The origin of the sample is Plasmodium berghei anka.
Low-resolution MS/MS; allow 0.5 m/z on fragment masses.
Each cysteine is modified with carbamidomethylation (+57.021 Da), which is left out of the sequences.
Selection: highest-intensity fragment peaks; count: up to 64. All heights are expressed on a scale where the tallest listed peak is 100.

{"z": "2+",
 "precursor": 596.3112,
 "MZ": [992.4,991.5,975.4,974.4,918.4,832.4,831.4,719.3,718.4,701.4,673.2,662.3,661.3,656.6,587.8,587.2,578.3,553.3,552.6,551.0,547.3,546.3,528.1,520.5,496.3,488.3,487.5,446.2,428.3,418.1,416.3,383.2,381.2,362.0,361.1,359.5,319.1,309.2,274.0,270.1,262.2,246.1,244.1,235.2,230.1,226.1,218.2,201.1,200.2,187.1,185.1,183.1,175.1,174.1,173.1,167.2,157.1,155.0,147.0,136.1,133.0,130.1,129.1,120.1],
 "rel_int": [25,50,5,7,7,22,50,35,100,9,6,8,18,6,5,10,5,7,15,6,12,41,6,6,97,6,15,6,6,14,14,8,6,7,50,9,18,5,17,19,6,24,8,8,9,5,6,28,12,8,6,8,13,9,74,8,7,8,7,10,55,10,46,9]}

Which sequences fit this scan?
SLCIGDKVGSR, probability 0.99

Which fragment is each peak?
157.1 y1-H2O+ | 173.1 a2+ | 175.1 y1+ | 183.1 b2-H2O+ | 201.1 b2+ | 244.1 y2-H2O+ | 262.2 y2+ | 319.1 y3+ | 361.1 b3+ | 362.0 b3+ isotope | 416.3 y8++ | 418.1 y4+ | 446.2 a4+ | 496.3 y9++ | 546.3 y5+ | 547.3 y5+ isotope | 587.2 p-H2O++ | 661.3 y6+ | 662.3 y6+ isotope | 701.4 y7-NH3+ | 718.4 y7+ | 719.3 y7+ isotope | 831.4 y8+ | 832.4 y8+ isotope | 974.4 y9-NH3+ | 975.4 y9-NH3+ isotope | 991.5 y9+ | 992.4 y9+ isotope

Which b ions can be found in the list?
b2 and b3.